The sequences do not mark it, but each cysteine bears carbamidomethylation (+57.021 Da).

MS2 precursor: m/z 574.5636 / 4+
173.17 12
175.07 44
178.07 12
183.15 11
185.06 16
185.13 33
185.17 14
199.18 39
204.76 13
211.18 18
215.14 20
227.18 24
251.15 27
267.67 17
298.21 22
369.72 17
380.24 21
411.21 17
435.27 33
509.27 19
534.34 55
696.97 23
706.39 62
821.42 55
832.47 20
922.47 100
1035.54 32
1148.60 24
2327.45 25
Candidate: DSSQVHPLAVLLLTDGDVHIR(+10)
Certainty: 0.90
Modifications: a heavy SILAC label on R21
Calculated mass: 2294.2258 Da
Mass error: -0.2 ppm
Intensity explained: 75%
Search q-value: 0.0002
Protein match: ATP-dependent RNA helicase DHX30 (DHX30, Q7L2E3)
Position in protein: 1090-1110
Organism: Homo sapiens
Observed mass: 2294.225 Da
Peak identities: 175.07 = a2; 185.06 = b2-H2O; 185.13 = y1; 199.18 = int LL-CO; 215.14 = int LT; 227.18 = int LL; 251.15 = int HI; 267.67 = y4++; 298.21 = y2; 411.21 = y7++; 435.27 = y3; 509.27 = y9-H2O++; 534.34 = y4; 706.39 = y6; 821.42 = y7; 922.47 = y8; 1035.54 = y9

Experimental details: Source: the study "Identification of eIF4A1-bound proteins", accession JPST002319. The origin of the sample is Homo sapiens. The enzyme used for digestion was trypsin. Spectra from Q Exactive.